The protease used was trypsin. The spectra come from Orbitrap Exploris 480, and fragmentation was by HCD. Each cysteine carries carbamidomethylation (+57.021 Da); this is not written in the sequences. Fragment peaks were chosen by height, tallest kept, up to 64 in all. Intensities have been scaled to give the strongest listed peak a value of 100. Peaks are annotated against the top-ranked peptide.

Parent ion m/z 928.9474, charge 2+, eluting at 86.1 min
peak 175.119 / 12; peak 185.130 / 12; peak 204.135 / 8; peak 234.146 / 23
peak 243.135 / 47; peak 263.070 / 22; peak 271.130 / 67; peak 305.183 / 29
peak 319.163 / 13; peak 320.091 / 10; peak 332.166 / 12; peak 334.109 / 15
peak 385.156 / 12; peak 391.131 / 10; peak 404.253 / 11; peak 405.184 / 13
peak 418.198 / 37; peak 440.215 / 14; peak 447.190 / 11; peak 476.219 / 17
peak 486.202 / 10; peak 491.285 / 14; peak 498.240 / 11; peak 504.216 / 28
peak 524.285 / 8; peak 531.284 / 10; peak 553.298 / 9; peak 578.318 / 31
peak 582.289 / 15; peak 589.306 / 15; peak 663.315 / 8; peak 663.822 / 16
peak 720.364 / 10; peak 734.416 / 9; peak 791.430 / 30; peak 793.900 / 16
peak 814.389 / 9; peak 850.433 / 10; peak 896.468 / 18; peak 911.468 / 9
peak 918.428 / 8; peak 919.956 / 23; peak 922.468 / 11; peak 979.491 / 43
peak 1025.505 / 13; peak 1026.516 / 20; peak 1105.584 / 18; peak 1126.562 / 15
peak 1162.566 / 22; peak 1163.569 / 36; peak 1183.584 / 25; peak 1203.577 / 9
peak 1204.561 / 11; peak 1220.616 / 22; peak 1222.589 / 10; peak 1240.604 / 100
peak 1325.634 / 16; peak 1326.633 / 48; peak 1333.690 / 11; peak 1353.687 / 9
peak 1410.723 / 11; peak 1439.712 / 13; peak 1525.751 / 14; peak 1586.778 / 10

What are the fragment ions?
y2+ at 234.146 | y3+ at 305.183 | y4+ at 404.253 | y5+ at 491.285 | y6+ at 578.318 | y8+ at 734.416 | y9+ at 791.430 | y10+ at 922.468 | y11+ at 979.491 | y12+ at 1126.562 | y13+ at 1183.584 | y14+ at 1240.604 | y15+ at 1353.687 | y16+ at 1410.723 | y17+ at 1525.751 | b2+ at 185.130 | b3+ at 332.166 | b4+ at 447.190 | b5+ at 504.216 | y14-H2O+ at 1222.589 | b5-CH4SO+ at 440.215 | b5-H2O+ at 486.202 | b6-CH4SO+ at 553.298 | a5+ at 476.219 | prec-H2O++ at 919.956 | internal M[+15.9949]DG at 320.091 | internal AM[+15.9949]D at 334.109 | internal AM[+15.9949]DG at 391.131

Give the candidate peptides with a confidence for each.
{"IAM[+15.9949]DGIGGFGMGGVSSVASK": 0.99}

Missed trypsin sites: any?
It has none.

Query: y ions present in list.
y2, y3, y4, y5, y6, y8, y9, y10, y11, y12, y13, y14, y15, y16 and y17.

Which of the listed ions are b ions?
b2, b3, b4 and b5.

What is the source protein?
Uncharacterized protein (A0A8R2R0R9), residues 112 to 131; number of other genes with the same peptide: 5.